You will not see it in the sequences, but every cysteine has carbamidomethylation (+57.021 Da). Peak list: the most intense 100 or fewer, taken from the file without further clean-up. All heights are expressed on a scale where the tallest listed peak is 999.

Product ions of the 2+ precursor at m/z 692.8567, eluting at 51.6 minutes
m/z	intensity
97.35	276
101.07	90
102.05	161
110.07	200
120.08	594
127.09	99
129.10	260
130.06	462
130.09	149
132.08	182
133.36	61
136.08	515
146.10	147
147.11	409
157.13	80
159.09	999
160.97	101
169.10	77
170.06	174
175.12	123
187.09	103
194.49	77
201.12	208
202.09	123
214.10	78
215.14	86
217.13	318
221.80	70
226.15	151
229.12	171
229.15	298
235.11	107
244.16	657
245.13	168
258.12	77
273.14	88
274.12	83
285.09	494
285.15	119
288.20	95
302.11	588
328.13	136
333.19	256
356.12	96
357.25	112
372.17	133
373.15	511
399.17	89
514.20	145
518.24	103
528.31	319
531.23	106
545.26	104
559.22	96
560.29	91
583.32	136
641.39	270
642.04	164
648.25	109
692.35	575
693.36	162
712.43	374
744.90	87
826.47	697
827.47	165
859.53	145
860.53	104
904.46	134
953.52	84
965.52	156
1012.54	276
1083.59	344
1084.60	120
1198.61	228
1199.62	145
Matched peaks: 147.11: y1, 244.16: y2, 357.25: y3, 528.31: y5, 641.39: y6, 712.43: y7, 826.47: y8, 1012.54: y9, 1083.59: y10, 1198.61: y11, 302.11: b2, 373.15: b3, 559.22: b4, 129.10: y1-H2O, 130.09: y1-NH3, 226.15: y2-H2O, 274.12: a2, 531.23: a4, 258.12: int. AW, 285.15: int. LGN, 372.17: int. AWN, 159.09: immonium W, 1199.62: y11 isotope
Proposed sequence: WDAWNALGNLPK (secure)
Modifications: none; Formula: C65H93N17O17; Calculated monoisotopic mass: 1383.6935 Da; Matched intensity: 44%; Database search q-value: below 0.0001; From protein: Enoyl-CoA delta isomerase 2 (ECI2, A0A8C0RGX9); Species: Canis lupus; Residues the ladder does not order: G8-N9

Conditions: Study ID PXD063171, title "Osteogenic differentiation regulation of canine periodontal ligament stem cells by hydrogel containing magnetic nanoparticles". Biological source: Canis lupus lupus. The study tests whether an injectable silk fibroin hydrogel containing magnetic nanohydroxyapatite and/or osteogenic growth peptide promotes osteogenic differentiation of canine periodontal ligament stem cells. Proteomics of cells cultured with the different hydrogel formulations was used to identify the signalling pathways involved. The sample: material: periodontal ligament stem cells. Protein digestion was performed with trypsin. Data acquired on Q Exactive.